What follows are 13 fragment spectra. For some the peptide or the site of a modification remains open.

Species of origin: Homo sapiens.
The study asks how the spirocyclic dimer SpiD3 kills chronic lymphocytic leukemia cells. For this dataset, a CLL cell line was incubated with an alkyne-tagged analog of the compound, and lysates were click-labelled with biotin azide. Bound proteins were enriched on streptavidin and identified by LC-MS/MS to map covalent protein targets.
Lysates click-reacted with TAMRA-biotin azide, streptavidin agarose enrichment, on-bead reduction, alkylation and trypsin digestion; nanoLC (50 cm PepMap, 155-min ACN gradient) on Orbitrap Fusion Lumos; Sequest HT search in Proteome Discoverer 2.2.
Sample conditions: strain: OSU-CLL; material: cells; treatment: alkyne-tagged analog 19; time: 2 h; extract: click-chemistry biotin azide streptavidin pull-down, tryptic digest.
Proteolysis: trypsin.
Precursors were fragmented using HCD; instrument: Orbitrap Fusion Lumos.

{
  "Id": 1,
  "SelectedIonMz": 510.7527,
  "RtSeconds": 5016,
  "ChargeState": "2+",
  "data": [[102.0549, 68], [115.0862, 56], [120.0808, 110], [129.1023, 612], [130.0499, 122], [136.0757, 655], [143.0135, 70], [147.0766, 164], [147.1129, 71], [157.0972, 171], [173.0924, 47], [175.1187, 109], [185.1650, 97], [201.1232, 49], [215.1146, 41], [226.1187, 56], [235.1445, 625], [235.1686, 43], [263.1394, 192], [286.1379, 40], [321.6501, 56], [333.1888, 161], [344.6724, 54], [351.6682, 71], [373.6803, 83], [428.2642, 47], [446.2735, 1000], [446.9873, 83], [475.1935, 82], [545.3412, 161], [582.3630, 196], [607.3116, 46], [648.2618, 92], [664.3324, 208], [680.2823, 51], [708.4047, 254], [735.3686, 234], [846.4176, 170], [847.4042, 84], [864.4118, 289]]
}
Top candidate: GVEAGPDLLQ with a sodium ion in place of a proton (+21.982 Da); the site is not settled
Estimated confidence: high, 90%
Alternatives: none
Fragment ions:
Imm-E: 102.0549
a2+: 129.1023
y1-NH3+: 130.0499
y1+: 147.0766
b2+: 157.0972
internal-AGP: 226.1187
b3+: 286.1379
y5+: 607.3116
b7+: 648.2618
y6+: 664.3324
y7+: 735.3686
y8+: 864.4118

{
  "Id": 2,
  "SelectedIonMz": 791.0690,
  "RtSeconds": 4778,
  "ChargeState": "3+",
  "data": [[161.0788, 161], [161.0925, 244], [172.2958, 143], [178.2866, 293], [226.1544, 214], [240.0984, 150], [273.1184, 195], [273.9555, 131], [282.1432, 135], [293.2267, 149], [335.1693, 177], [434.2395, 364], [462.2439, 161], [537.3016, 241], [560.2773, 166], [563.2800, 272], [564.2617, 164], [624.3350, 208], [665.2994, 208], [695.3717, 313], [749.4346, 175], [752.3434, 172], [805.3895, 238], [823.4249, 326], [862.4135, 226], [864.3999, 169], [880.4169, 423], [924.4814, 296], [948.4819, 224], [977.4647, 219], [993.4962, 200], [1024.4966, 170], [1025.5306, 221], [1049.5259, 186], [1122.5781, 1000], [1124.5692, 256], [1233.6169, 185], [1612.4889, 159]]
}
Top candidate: QPGPVTN[Deamidated]GQLQQPTTGAASGGYIK
Estimated confidence: high, 85%
Alternatives: none
Fragment ions:
internal-ASGG: 273.1184
y5+: 537.3016
b6-NH3+: 563.2800
y6+: 624.3350
y7+: 695.3717
y9+: 823.4249
b9-H2O+: 862.4135
b9+: 880.4169
y10+: 924.4814
b10+: 993.4962
y11+: 1025.5306
y12+: 1122.5781
y13-NH3+: 1233.6169

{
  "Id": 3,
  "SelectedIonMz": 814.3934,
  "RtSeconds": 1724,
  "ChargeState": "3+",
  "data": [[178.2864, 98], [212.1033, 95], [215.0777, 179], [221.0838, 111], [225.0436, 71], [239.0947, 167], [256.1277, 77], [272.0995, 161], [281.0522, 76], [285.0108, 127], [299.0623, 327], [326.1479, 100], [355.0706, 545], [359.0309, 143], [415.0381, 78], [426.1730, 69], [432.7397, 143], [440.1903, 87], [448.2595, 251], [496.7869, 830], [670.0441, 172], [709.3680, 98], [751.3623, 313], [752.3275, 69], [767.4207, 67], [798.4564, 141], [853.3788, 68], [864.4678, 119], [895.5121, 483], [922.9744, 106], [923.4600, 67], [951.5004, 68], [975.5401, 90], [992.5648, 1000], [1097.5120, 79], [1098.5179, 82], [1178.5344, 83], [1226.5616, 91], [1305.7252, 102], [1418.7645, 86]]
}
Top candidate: [Carbamyl]-GGGGPGGGGPGGGSAGGPSQPPGGGGPGIRK
Estimated confidence: low, 40%
Alternatives: none
Fragment ions:
internal-GGP: 212.1033
b3+: 215.0777
b4+: 272.0995
internal-PGGGG: 326.1479
b6+: 426.1730
y10++: 448.2595
y11++: 496.7869
y9+: 798.4564
y10+: 895.5121
y22++: 922.9744
y11-NH3+: 975.5401
y11+: 992.5648
y16+: 1418.7645

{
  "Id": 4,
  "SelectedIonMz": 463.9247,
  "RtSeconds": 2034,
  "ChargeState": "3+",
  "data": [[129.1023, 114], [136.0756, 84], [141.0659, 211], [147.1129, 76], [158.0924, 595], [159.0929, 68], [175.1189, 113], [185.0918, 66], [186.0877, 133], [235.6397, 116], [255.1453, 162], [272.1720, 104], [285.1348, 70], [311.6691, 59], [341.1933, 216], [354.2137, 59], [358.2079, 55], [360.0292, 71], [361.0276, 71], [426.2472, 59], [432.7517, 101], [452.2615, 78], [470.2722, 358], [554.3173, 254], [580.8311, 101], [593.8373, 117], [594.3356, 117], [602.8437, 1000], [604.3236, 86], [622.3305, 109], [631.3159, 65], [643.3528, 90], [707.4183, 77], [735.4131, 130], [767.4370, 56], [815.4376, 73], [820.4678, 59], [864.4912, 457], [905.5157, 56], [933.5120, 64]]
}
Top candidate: NAPSRPPSLPTPR
Estimated confidence: very high, 99%
Alternatives: none
Fragment ions:
a2+: 158.0924
y1+: 175.1189
internal-PS: 185.0918
b2+: 186.0877
y4++: 235.6397
a3+: 255.1453
y2+: 272.1720
internal-PSR: 341.1933
y8++: 432.7517
y4-H2O+: 452.2615
y4+: 470.2722
y10++: 554.3173
y11-H2O++: 593.8373
y11-NH3++: 594.3356
y11++: 602.8437
internal-PSRPPS: 622.3305
y7+: 767.4370
y8+: 864.4912

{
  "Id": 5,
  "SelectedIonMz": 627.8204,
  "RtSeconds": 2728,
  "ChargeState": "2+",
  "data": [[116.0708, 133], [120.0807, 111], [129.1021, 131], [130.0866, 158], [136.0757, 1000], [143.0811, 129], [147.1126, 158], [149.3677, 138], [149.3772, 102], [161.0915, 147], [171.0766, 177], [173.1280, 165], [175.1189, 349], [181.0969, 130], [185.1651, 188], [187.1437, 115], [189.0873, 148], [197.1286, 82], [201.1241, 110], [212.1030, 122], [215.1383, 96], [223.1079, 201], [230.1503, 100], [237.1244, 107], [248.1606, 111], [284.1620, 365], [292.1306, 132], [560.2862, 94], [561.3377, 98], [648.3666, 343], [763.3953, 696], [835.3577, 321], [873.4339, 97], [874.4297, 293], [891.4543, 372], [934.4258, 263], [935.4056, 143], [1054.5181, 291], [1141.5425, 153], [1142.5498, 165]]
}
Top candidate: LSYQN[Deamidated]SSSIVR
Estimated confidence: very high, 99%
Alternatives: none
Fragment ions:
Imm-Y: 136.0757
a2+: 173.1280
y1+: 175.1189
b2+: 201.1241
internal-YQ: 292.1306
y5+: 561.3377
y6+: 648.3666
y7+: 763.3953
y8-H2O+: 873.4339
y8-NH3+: 874.4297
y8+: 891.4543
y9+: 1054.5181
y10+: 1141.5425
y10+ isotope: 1142.5498

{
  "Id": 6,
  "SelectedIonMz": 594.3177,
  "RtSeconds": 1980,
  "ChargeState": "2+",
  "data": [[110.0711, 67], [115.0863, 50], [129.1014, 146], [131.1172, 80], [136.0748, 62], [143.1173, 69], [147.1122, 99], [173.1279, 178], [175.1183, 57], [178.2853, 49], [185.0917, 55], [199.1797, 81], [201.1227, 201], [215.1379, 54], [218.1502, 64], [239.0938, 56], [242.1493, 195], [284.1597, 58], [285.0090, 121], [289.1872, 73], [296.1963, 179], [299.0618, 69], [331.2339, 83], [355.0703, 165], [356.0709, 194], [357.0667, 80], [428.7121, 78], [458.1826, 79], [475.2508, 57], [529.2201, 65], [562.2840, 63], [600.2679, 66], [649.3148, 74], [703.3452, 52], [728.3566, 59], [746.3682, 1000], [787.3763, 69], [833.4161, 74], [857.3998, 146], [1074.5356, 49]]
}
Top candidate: LSLQPSSGEAAK
Estimated confidence: very high, 99%
Alternatives: none
Fragment ions:
y1-H2O+: 129.1014
y1+: 147.1122
a2+: 173.1279
internal-PS: 185.0917
b2+: 201.1227
y2+: 218.1502
internal-LQ: 242.1493
y3+: 289.1872
b3-H2O+: 296.1963
y9-H2O++: 428.7121
y5+: 475.2508
y6+: 562.2840
y7+: 649.3148
y8-H2O+: 728.3566
y8+: 746.3682
y9-NH3+: 857.3998
y11+: 1074.5356

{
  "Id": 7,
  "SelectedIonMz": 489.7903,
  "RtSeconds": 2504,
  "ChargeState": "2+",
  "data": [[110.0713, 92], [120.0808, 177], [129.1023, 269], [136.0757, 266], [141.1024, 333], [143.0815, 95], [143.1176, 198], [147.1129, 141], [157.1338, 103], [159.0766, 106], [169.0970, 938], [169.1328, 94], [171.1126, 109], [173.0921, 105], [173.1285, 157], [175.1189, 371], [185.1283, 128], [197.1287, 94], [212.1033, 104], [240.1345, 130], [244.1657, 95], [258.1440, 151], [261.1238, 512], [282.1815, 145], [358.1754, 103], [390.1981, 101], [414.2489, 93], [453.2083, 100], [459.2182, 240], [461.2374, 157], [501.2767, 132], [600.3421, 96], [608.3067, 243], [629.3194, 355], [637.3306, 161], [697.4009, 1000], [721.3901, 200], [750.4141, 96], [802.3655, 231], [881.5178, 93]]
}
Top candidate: PALPVSPAAR
Estimated confidence: very high, 99%
Alternatives: none
Fragment ions:
a2+: 141.1024
b2+: 169.0970
y1+: 175.1189
internal-PAA: 240.1345
b3+: 282.1815
y4+: 414.2489
y5+: 501.2767
y6+: 600.3421
y7+: 697.4009
y9+: 881.5178

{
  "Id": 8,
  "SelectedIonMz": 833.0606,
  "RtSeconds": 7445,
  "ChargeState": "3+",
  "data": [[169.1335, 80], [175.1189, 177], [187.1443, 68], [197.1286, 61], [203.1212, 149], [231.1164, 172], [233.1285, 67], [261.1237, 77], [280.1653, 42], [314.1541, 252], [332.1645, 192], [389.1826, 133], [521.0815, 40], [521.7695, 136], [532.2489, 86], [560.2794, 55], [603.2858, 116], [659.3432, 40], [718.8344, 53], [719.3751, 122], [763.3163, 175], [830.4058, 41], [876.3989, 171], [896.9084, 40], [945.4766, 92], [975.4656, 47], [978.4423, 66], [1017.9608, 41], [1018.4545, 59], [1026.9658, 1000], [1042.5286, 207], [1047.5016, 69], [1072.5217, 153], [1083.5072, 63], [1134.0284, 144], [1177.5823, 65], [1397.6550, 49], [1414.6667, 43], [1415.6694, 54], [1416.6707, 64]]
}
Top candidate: none found

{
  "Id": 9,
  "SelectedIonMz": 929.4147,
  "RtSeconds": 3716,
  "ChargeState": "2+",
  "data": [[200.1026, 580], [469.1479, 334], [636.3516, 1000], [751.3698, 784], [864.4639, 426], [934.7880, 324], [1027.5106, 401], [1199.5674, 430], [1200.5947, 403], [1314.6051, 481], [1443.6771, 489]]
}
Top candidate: AQSQEDGDYIN[Deamidated]ANYIR
Estimated confidence: high, 85%
Alternatives: AQSQEDGDYINAN[Deamidated]YIR, very low, 5%
Fragment ions for the leading candidate:
b2+: 200.1026
y5+: 636.3516
y6+: 751.3698
y7+: 864.4639
y8+: 1027.5106
y10+: 1199.5674
y11+: 1314.6051

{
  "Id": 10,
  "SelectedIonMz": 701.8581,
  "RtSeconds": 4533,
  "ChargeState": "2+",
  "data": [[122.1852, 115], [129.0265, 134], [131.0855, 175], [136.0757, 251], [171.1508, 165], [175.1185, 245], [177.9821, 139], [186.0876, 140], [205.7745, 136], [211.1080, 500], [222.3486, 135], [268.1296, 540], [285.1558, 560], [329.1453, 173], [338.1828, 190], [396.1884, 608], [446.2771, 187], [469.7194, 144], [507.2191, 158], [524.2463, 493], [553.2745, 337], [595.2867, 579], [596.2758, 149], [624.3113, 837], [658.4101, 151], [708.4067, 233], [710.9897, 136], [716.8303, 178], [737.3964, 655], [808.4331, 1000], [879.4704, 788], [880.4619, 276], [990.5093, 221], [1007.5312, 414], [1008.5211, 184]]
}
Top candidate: LN[Ammonia-loss]GQQAALASQYR
Estimated confidence: moderate, 70%
Alternatives: none
Fragment ions:
Imm-Y: 136.0757
y1+: 175.1185
internal-GQ: 186.0876
b2+: 211.1080
b3+: 268.1296
y2+: 338.1828
b4+: 396.1884
b5-NH3+: 507.2191
b5+: 524.2463
y4+: 553.2745
b6+: 595.2867
y5+: 624.3113
y6+: 737.3964
y7+: 808.4331
y8+: 879.4704
y9-NH3+: 990.5093
y9+: 1007.5312

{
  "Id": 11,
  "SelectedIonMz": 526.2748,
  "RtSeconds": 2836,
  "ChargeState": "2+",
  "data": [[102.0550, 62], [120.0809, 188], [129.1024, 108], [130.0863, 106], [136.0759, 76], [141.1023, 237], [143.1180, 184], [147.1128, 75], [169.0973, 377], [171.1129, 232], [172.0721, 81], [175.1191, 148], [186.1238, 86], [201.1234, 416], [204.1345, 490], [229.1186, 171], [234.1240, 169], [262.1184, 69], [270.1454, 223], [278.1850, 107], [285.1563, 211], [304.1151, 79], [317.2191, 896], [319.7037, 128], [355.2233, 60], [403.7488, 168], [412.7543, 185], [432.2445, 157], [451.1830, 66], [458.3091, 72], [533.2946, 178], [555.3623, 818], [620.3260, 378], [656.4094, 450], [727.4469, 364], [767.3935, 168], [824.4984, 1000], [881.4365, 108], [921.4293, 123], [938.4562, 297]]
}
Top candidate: IGNFSTDIK[Carbamidomethyl]
Estimated confidence: very low, 35%
Alternatives: IGNFSTD[Carbamidomethyl]IK, very low, 15%
Fragment ions for the leading candidate:
Imm-F: 120.0809
a2+: 143.1180
b2+: 171.1129
y1-H2O+: 186.1238
y1+: 204.1345
b3+: 285.1563
internal-STD: 304.1151
y2+: 317.2191
y3+: 432.2445
internal-FSTD: 451.1830
y4+: 533.2946
y5+: 620.3260
y6+: 767.3935
y7+: 881.4365
y8-NH3+: 921.4293
y8+: 938.4562

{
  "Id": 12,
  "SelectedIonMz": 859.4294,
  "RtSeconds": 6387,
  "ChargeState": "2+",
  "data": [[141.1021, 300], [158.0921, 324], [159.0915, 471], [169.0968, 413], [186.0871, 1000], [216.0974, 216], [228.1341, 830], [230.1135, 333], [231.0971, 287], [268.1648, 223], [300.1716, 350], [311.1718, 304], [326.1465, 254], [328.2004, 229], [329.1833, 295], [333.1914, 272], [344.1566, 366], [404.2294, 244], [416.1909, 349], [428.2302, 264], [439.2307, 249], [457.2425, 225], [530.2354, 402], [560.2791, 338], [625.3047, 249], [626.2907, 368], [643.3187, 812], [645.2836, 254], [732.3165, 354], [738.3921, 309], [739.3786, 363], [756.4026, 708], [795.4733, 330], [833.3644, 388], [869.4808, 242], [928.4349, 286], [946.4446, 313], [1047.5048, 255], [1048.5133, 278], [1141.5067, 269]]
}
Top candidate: PATDGSGTALGWTVAWK
Estimated confidence: low, 50%
Alternatives: none
Fragment ions:
a2+: 141.1021
Imm-W: 159.0915
b2+: 169.0968
y2+: 333.1914
y3+: 404.2294
b11+: 928.4349

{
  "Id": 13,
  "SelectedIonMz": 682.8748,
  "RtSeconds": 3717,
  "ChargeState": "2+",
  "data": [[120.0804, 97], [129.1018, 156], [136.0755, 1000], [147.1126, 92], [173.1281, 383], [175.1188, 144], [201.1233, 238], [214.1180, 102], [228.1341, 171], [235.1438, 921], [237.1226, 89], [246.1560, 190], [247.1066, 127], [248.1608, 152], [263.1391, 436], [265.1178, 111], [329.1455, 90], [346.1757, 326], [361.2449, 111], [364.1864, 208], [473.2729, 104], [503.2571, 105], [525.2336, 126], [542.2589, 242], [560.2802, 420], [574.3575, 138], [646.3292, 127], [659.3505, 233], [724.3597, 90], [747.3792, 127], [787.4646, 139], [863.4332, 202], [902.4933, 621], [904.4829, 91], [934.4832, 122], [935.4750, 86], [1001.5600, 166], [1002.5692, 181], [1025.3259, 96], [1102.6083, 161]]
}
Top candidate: VYTVN[Deamidated]NVNVITK
Estimated confidence: high, 95%
Alternatives: none
Fragment ions:
y1-H2O+: 129.1018
Imm-Y: 136.0755
y1+: 147.1126
internal-TV-CO: 173.1281
internal-TV: 201.1233
internal-NV: 214.1180
a2+: 235.1438
internal-YT-CO: 237.1226
internal-YT-H2O: 247.1066
y2+: 248.1608
b2+: 263.1391
internal-YT: 265.1178
internal-VN[Deamidated]N: 329.1455
b3-H2O+: 346.1757
y3+: 361.2449
b3+: 364.1864
y5+: 574.3575
y7+: 787.4646
y8+: 902.4933
y9+: 1001.5600
y9+ isotope: 1002.5692
y10+: 1102.6083